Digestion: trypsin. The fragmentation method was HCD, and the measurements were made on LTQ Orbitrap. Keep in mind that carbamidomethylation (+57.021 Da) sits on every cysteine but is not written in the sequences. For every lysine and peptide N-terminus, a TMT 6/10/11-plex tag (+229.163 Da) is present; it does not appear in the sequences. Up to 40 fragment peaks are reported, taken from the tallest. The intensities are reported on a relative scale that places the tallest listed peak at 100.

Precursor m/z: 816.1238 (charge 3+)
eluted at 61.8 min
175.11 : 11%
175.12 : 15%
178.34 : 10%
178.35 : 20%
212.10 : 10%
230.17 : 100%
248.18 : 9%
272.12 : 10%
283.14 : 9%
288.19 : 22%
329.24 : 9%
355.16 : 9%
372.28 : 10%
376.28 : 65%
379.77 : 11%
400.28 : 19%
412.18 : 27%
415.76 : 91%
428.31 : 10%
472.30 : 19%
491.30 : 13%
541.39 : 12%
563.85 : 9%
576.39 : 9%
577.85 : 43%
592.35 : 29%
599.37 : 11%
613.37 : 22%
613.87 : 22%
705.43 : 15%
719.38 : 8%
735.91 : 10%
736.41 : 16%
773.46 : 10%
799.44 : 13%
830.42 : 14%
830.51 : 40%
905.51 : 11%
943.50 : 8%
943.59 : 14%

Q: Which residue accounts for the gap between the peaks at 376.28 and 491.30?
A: A gap of 115.02 fits aspartate (D), residue mass 115.03.

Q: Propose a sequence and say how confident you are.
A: KQDLPNAMNAAEITDK - 0.99

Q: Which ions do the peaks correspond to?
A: 230.17 (intact tag); 415.76 (b3 2+); 376.28 (y1); 577.85 (b6 2+); 830.51 (b3); 592.35 (y3); 613.87 (b7 2+ M+1); 613.37 (b7 2+); 472.30 (b4 2+); 736.41 (b9 2+ M+1); 705.43 (y4); 943.59 (b4); 491.30 (y2); 905.51 (y6); 272.12 (int(AAE)); 212.10 (int(PN)); 735.91 (b9 2+); 283.14 (int(PNA))

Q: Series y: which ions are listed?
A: y1, y2, y3, y4 and y6.